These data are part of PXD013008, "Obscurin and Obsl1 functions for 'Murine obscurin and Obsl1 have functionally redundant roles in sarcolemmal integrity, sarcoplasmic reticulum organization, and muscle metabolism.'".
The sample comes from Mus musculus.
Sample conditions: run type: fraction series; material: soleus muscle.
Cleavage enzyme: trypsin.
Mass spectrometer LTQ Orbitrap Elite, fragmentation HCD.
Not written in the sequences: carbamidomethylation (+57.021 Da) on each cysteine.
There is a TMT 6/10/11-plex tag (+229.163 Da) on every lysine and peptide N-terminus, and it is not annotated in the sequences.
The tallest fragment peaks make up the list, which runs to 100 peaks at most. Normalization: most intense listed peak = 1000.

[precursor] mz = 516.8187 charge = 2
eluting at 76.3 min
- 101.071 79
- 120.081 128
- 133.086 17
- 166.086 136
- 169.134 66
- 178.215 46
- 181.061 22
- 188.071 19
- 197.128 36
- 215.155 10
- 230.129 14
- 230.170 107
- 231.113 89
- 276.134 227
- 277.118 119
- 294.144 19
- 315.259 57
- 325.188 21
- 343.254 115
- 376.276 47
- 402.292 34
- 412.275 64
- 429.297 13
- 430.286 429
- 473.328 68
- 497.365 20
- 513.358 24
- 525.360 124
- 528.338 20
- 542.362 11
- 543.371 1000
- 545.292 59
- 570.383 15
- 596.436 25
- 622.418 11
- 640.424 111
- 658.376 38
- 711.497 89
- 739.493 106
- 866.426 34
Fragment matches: b3 (543.371) | b2 (430.286) | y2-H2O (276.134) | y1 (166.086) | imm F (120.081) | b3-H2O (525.360) | y2-NH3 (277.118) | b1 (343.254) | b4 (640.424) | whole tag (230.170) | b5 (739.493) | a5 (711.497) | imm Q (101.071) | int PV-CO (169.134) | b2-H2O (412.275) | a1 (315.259) | int PV (197.128) | a2 (402.292) | int PVQ (325.188) | y2 (294.144) | b4-H2O (622.418)
Candidates, best first:
1. LSLPVQF - near certain, 99%
Chemical formula: C47[13C]4H82N9[15N]O12
Theoretical neutral mass: 1031.6218 Da
Error: +1.0 ppm
Share of listed intensity explained: 84%
Backbone bonds with an ion: 6 of 6
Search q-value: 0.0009
From protein: Ryanodine receptor 1 (Ryr1, E9PZQ0)
Protein positions: 1292-1298
Taxon: Mus musculus
Peptide ends: one end was not made by the enzyme
Order not fixed by the main ion series: none